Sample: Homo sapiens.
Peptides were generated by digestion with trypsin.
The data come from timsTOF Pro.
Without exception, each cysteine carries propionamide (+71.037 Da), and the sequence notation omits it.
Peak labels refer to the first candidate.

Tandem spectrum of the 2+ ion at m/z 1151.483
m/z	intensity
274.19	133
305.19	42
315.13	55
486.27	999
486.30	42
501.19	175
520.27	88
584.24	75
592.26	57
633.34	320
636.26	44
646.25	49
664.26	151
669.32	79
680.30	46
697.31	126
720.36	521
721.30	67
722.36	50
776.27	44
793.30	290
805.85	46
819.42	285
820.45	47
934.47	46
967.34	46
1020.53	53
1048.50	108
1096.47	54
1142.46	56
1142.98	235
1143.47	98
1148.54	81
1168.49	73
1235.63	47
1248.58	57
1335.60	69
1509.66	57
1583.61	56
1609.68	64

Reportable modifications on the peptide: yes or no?
No reportable modification.

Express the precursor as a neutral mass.
2300.951 Da; that is (m/z − 1.00728) times 2.

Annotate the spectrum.
274.19 = y2; 486.27 = y4; 633.34 = y5; 720.36 = y6; 819.42 = y7; 934.47 = y8; 1048.50 = y9; 1248.58 = y11; 1335.60 = y12; 1509.66 = y13; 315.13 = b3; 501.19 = b5; 664.26 = b6; 793.30 = b7; 967.34 = b8; 646.25 = b6-H2O; 776.27 = b7-NH3; 636.26 = a6; 1142.46 = precursor-H2O(2+); 1142.98 = precursor-NH3(2+)

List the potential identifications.
#1 DQAGEYECSAENDVSFPDVR - 99%
Probable co-eluting peptide: DEAIYECTATNSLGEINTSAK/2 at m/z 1151.03, with 520.27 = y5; 592.26 = b5; 721.30 = b6; 1168.49 = b10